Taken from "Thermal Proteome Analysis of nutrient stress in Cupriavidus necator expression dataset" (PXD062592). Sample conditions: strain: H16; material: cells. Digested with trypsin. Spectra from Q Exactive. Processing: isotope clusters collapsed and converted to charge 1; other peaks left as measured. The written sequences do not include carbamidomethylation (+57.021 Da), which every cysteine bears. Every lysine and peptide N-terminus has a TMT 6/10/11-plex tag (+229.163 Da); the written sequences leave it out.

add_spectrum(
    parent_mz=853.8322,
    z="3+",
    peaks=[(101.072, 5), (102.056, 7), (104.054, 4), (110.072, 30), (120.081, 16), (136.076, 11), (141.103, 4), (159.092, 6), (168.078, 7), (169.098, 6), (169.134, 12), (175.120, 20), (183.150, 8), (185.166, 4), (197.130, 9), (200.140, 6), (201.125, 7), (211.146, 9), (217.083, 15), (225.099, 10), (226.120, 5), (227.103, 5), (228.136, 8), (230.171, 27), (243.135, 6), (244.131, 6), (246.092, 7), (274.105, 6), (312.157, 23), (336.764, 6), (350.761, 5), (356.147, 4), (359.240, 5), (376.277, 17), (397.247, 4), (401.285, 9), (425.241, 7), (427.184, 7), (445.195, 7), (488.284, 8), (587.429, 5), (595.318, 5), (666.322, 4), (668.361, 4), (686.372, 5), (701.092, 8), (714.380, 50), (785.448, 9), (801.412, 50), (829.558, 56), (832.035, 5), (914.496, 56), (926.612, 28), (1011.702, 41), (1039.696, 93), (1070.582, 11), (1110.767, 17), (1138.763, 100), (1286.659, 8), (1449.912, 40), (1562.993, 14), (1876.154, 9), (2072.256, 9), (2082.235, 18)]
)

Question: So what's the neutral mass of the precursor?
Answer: M = (m/z − 1.00728) × 3 = 2558.475 Da.

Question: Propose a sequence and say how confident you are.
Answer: KIEPLVPVDLVVDHSVQVD
Assignment confidence: high
Close rivals: none close

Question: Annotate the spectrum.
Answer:
101.07: immonium Q
102.06: immonium E
110.07: immonium H
230.17: tag ion
312.16: internal-PVD
350.76: b2++
425.24: internal-PVDL
587.43: b1+
666.32: y6-H2O+
829.56: b3+
926.61: b4+
1011.70: a5+
1039.70: b5+
1110.77: a6+
1138.76: b6+
1449.91: b9+
1562.99: b10+
1876.15: b13+
2082.24: b15-H2O+

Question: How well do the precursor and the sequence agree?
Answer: The calculated m/z comes out at 853.8315, for an error of +0.9 ppm.